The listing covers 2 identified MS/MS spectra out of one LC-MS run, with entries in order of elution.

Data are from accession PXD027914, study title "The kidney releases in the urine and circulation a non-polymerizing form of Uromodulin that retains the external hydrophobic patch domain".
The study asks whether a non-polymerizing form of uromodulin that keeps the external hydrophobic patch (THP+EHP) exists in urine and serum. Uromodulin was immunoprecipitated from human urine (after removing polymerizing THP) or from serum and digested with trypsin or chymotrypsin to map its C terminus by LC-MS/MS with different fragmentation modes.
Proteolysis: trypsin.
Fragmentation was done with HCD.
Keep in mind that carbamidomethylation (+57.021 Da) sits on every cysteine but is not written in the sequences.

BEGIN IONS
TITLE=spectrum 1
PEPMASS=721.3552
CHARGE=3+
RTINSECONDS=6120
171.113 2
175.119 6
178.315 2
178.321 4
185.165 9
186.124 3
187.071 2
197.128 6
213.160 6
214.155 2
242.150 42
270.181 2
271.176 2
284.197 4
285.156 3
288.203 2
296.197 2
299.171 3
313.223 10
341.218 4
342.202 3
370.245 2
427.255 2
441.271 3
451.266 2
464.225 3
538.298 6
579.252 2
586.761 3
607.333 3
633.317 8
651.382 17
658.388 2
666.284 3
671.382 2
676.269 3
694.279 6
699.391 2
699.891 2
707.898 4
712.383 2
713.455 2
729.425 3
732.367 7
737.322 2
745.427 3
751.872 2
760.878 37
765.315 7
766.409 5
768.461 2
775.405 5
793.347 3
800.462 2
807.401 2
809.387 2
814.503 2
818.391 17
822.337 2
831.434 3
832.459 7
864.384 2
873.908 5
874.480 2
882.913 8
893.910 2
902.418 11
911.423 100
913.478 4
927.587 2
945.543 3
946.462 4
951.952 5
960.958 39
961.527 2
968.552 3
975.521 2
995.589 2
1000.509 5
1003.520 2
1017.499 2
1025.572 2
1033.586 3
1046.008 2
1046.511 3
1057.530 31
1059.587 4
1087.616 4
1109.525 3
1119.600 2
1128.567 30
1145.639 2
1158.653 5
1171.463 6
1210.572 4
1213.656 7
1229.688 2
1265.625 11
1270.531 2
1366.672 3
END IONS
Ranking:
* AGLVGEDGPTHAGSFDLSYLR, probability 0.90
* AGLVGEDGPTHAGSFDISYLR, probability 0.10
PTMs: none
Order not fixed by the main ion series: none
Annotated peaks under the best match:
* 175.119 = y1
* 288.203 = y2
* 451.266 = y3
* 538.298 = y4
* 651.382 = y5
* 766.409 = y6
* 913.478 = y7
* 1000.509 = y8
* 1057.530 = y9
* 1128.567 = y10
* 1265.625 = y11
* 633.317 = y11^2+
* 1366.672 = y12
* 732.367 = y13^2+
* 760.878 = y14^2+
* 818.391 = y15^2+
* 882.913 = y16^2+
* 911.423 = y17^2+
* 960.958 = y18^2+
* 1017.499 = y19^2+
* 1046.008 = y20^2+
* 242.150 = b3
* 341.218 = b4
* 271.176 = y2-NH3
* 751.872 = y14-H2O^2+
* 809.387 = y15-H2O^2+
* 873.908 = y16-H2O^2+
* 902.418 = y17-H2O^2+
* 951.952 = y18-H2O^2+
* 214.155 = a3
* 313.223 = a4
* 171.113 = internal GL
* 185.165 = internal LV-CO
* 187.071 = internal GE
* 213.160 = internal LV
* 270.181 = internal GLV
* 464.225 = internal PTHAG
* 1046.511 = y20^2+ M+1

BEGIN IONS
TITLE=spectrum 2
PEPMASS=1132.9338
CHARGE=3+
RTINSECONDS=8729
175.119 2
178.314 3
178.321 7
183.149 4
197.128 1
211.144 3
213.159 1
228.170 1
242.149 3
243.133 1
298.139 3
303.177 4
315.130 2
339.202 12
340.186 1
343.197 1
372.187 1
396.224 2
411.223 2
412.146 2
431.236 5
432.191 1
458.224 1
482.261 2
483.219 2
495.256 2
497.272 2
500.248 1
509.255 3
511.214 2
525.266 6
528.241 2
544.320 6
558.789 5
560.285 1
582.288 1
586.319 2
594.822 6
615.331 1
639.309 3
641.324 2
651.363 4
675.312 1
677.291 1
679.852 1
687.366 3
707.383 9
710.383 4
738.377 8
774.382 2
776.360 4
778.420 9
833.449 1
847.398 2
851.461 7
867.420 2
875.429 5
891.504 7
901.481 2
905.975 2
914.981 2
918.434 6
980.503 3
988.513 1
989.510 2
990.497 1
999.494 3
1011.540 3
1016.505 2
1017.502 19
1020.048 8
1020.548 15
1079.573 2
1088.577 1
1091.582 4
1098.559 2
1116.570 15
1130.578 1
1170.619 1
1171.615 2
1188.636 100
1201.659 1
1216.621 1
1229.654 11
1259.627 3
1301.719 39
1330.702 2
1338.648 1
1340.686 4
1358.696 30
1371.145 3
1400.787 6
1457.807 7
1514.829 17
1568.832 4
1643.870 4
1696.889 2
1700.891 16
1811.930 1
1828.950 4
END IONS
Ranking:
* AAVTDKTCAVVLEPIQGEGGVLPAELAYLQGAR, probability 0.85
* AAVSEKTCAVVLEPIQGEGGVLPAELAYLQGAR, probability 0.05
* AAISDKTCAVVLEPIQGEGGVLPAELAYLQGAR, probability 0.05
PTMs: only the fixed ones
Order not fixed by the main ion series: A1-V3, P14-I15, G31-A32
Annotated peaks under the best match:
* 175.119 = y1
* 303.177 = y3
* 431.236 = y4
* 544.320 = y5
* 707.383 = y6
* 778.420 = y7
* 891.504 = y8
* 1020.548 = y9
* 1091.582 = y10
* 1188.636 = y11
* 594.822 = y11^2+
* 1301.719 = y12
* 651.363 = y12^2+
* 1400.787 = y13
* 1457.807 = y14
* 1514.829 = y15
* 1643.870 = y16
* 1700.891 = y17
* 1828.950 = y18
* 914.981 = y18^2+
* 1020.048 = y20^2+
* 242.149 = b3
* 343.197 = b4
* 458.224 = b5
* 586.319 = b6
* 687.366 = b7
* 847.398 = b8
* 918.434 = b9
* 1017.502 = b10
* 509.255 = b10^2+
* 1116.570 = b11
* 558.789 = b11^2+
* 1229.654 = b12
* 615.331 = b12^2+
* 1358.696 = b13
* 679.852 = b13^2+
* 1568.832 = b15
* 1696.889 = b16
* 1170.619 = y11-H2O
* 1171.615 = y11-NH3
* 1811.930 = y18-NH3
* 905.975 = y18-H2O^2+
* 1011.540 = y20-NH3^2+
* 999.494 = b10-H2O
* 500.248 = b10-H2O^2+
* 1098.559 = b11-H2O
* 1340.686 = b13-H2O
* 990.497 = b20-NH3^2+
* 989.510 = a10
* 1088.577 = a11
* 1201.659 = a12
* 1330.702 = a13
* 183.149 = internal PI-CO
* 211.144 = internal PI
* 213.159 = internal VL
* 243.133 = internal LE
* 298.139 = internal PAE
* 315.130 = internal QGE
* 339.202 = internal PIQ
* 340.186 = internal LEP
* 396.224 = internal PIQG
* 411.223 = internal LPAE
* 432.191 = internal TCAV
* 482.261 = internal PAELA
* 525.266 = internal PIQGE
* 582.288 = internal PIQGEG